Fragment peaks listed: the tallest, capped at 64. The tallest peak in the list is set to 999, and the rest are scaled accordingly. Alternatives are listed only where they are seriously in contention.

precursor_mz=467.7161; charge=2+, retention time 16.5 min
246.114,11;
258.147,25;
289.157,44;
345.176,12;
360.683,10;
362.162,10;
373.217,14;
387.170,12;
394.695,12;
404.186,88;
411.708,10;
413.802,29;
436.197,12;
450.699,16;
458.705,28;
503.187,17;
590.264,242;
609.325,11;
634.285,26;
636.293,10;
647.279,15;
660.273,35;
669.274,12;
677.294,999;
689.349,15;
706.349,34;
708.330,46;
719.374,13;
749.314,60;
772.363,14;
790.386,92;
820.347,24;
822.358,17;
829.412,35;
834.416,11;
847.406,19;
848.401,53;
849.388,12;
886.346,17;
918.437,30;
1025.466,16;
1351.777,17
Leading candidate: SGLSWDNR
Estimated confidence: almost certain
Other candidates: none
Mods: none; Molecular formula: C39H59N13O14; Monoisotopic mass: 933.4304 Da; Error: -13.7 ppm; Matched intensity: 72%; Bond coverage: 6 of 7; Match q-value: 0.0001; Source protein: Poly [ADP-ribose] polymerase (PDIGIT_LOCUS2856, A0A9W4U4P9); Residues: 254-261
Peak assignments: {"677.294": "y5", "590.264": "y4", "790.386": "y6", "404.186": "y3", "289.157": "y2", "660.273": "y5-17", "258.147": "b3", "847.406": "y7", "503.187": "internal SWDN", "772.363": "y6-18", "387.170": "y3-17", "345.176": "b4"}

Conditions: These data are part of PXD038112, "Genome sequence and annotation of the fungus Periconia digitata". The sample derives from Periconia digitata. Recorded for this sample: strain: Y3 (CNCM I-4278); material: mycelium. For digestion, trypsin was used. MS instrument: timsTOF Pro.